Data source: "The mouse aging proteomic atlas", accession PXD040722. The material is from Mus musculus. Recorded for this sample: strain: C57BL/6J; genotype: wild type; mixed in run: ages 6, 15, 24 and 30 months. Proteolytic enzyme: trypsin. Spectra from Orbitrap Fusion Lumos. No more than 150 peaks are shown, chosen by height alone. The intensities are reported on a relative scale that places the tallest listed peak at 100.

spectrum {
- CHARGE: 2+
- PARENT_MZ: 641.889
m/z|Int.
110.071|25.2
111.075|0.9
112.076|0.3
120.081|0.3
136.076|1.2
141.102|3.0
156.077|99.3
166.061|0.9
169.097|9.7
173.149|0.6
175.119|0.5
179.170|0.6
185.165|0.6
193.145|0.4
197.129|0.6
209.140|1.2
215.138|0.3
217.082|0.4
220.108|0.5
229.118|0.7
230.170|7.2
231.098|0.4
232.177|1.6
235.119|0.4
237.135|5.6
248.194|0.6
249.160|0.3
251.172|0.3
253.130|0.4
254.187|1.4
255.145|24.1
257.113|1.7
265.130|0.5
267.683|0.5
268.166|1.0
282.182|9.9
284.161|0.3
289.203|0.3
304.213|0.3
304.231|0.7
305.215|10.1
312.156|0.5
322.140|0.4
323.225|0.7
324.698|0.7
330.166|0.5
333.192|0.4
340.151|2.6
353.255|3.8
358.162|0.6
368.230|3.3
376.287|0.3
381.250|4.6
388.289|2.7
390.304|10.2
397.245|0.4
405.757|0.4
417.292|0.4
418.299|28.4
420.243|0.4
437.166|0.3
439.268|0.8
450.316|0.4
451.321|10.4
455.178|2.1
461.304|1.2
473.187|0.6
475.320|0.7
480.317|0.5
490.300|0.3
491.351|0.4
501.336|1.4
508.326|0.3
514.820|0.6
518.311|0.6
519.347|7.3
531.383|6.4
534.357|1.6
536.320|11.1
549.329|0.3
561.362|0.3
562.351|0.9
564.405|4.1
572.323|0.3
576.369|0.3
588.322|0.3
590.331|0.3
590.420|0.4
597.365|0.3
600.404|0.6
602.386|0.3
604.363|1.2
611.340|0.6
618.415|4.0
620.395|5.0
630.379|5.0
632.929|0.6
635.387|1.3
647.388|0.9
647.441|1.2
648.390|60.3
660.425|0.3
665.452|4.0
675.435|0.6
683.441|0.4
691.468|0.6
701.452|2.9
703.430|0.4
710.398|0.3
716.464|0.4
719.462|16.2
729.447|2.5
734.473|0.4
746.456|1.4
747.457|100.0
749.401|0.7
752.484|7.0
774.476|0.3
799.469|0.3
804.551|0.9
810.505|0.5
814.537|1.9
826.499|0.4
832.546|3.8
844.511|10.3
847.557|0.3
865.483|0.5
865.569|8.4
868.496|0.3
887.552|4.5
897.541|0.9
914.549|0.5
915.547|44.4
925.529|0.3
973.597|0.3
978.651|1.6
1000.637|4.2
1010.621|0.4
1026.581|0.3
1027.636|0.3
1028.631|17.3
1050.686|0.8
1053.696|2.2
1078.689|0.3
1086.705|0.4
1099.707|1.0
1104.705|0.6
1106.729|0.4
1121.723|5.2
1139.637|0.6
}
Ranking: {"(tmtpro)-LTEVPALVH": 0.99}
Mods: a TMTpro tag on the N-terminus
Formula: C53[13C]7H100N12[15N]2O16
Calculated mass: 1281.7617 Da
Intensity explained: 80%
Bond coverage: 8 of 8
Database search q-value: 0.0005
Protein match: Pregnancy zone protein (Pzp, Q61838)
Location: 899-907
Specificity: one end was not made by the enzyme
Annotated peaks: 110.071 immonium H; 111.075 immonium H M+1; 141.102 int PA-CO; 156.077 y1; 169.097 int PA; 197.129 int VP; 229.118 int EV; 231.098 int TE; 237.135 y2-H2O; 255.145 y2; 268.166 int VPA; 282.182 int PAL; 305.215 intact tag; 312.156 int TEV-H2O; 330.166 int TEV; 368.230 y3; 381.250 int VPAL; 390.304 a1; 418.299 b1; 439.268 y4; 491.351 a2; 501.336 b2-H2O; 519.347 b2; 536.320 y5; 620.395 a3; 630.379 b3-H2O; 635.387 y6; 648.390 b3; 719.462 a4; 729.447 b4-H2O; 747.457 b4; 826.499 b5-H2O; 844.511 b5; 865.483 y8; 887.552 a6; 897.541 b6-H2O; 915.547 b6; 1000.637 a7; 1010.621 b7-H2O; 1028.631 b7